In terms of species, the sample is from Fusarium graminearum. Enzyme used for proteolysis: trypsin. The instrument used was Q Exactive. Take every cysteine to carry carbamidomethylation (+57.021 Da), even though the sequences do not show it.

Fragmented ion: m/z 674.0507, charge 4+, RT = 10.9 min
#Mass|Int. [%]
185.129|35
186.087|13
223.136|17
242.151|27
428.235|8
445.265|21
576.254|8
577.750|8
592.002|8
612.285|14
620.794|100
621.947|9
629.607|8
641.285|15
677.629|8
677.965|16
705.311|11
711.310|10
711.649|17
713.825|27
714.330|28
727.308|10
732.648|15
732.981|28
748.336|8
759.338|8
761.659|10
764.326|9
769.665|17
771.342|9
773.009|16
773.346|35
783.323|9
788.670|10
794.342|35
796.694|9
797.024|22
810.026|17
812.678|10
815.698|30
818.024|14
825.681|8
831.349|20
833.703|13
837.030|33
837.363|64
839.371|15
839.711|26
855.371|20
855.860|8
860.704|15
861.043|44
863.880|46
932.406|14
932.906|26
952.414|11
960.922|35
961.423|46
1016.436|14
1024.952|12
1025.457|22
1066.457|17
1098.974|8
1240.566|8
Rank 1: LAGAGQM(ox)QGHGQDADHNNVSEDNRR, near certain, 99%
PTMs: oxidation on M7 | Molecular formula: C104H165N41O42S | Calculated mass: 2692.1756 Da | Precursor error: -0.7 ppm | Precursor neutral mass: 2692.174 Da | Residues the ladder does not order: G5-Q6, G11-Q12, A14-D15, H16-D22, N23-R25
Identified fragments: 620.794 y10^2+ | 837.363 y23^3+ iso1 | 863.880 y15^2+ | 961.423 y17^2+ iso1 | 861.043 y24^3+ iso1 | 185.129 b2 | 960.922 y17^2+ | 794.342 y21^3+ | 837.030 y23^3+ | 732.981 y19^3+ iso1 | 714.330 y12^2+ iso1 | 242.151 b3 | 713.825 y12^2+ | 932.906 y16^2+ iso1 | 1025.457 y18^2+ iso1 | 445.265 y3 | 855.371 y15-NH3^2+ | 223.136 y3^2+ | 860.704 y24^3+ | 732.648 y19^3+ | 932.406 y16^2+ | 1016.436 y18-NH3^2+ | 612.285 y10-NH3^2+ | 818.024 y22^3+ | 186.087 int. GQ | 1024.952 y18^2+ | 705.311 y12-NH3^2+ | 952.414 y17-NH3^2+ | 727.308 b15^2+ | 621.947 y16^3+ | 771.342 y13^2+ | 759.338 y6-NH3 | 576.254 y15^3+ | 1240.566 y10 | 428.235 y3-NH3